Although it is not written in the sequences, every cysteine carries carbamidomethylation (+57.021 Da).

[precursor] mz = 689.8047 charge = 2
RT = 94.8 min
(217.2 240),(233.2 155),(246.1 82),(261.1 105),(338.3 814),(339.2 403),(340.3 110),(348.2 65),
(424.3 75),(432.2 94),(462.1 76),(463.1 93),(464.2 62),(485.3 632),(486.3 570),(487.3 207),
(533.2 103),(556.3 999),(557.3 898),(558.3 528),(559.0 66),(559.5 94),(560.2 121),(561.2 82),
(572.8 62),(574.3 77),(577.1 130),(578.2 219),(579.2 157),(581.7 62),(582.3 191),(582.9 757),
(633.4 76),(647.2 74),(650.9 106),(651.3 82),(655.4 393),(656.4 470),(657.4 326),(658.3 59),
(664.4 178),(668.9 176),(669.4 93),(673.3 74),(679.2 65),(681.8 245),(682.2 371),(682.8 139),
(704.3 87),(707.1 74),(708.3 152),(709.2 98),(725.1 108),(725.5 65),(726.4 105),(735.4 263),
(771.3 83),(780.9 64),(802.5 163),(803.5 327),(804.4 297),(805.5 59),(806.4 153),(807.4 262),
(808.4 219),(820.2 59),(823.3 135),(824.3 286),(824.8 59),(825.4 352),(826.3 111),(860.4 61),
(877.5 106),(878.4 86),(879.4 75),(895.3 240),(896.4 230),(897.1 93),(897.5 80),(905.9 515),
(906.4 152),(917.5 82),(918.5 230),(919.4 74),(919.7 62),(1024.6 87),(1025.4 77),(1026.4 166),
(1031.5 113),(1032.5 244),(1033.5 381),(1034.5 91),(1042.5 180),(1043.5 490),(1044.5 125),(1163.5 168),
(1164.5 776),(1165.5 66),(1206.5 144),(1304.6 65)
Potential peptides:
#1 SEMNDFVAFYR	0.99
Mods: none; Elemental formula: C62H87N15O19S; Theoretical neutral mass: 1377.6023 Da; Intensity explained: 21%; Bonds covered: 8 of 10; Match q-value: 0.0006; Protein: Photosystem II 11 kDa protein (AB1Y20_019571, A0AB34JS57); Protein positions: 108-118; Taxon: Prymnesium parvum; Precursor neutral mass: 1377.595 Da; Order taken from the database: S1-E2, Y10-R11
Assignments:
217.2,b2+
338.3,y2+
348.2,b3+
462.1,b4+
485.3,y3+
556.3,y4+
560.2,b5-NH3+
572.8,y9-H2O++
577.1,b5+
655.4,y5+
802.5,y6+
806.4,b7-NH3+
823.3,b7+
877.5,b8-NH3+
917.5,y7+
1031.5,y8+

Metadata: Derived from Prymnesium parvum. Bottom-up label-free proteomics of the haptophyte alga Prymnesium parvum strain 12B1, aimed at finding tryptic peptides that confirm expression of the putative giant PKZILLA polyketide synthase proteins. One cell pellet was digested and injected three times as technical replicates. Experimental condition: strain: 12B1; material: lyophilized cell pellet; extract: tryptic peptides (urea/SDS lysate). Digestion enzyme: trypsin. The spectra come from Orbitrap Fusion, and fragmentation was by CID. MS2 resolution: low (0.5 m/z tolerance).